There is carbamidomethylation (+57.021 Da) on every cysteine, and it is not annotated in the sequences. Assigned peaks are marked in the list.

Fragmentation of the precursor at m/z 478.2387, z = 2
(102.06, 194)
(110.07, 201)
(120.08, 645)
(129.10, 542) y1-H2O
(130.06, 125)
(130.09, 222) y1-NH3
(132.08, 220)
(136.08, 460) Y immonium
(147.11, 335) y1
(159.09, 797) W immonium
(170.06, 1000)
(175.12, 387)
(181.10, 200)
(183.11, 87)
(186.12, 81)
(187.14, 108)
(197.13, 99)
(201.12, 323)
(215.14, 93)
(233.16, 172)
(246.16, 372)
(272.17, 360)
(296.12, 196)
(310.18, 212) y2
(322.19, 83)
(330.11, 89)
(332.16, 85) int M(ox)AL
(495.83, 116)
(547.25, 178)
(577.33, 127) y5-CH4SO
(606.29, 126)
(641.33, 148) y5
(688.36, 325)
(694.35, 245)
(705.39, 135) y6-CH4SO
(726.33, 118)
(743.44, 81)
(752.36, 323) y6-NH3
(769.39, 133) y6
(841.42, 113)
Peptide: WQM(ox)ALYK
Est. probability: 0.99
Modifications: oxidation on M3
Formula: C45H66N10O11S
Calculated mass: 954.4633 Da
Precursor mass error: -0.5 ppm
Bond coverage: 4 of 6
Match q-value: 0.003
Source protein: Ryanodine receptor 2 (RYR2, Q92736)
Position in protein: 3526-3532
Taxon: Homo sapiens
Measured neutral mass: 954.463 Da
Stretches of unproven order: M3-L5

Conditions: Biological source: Homo sapiens. Protein cleavage by trypsin. Mass spectrometer: Q Exactive. Fragmentation method: HCD.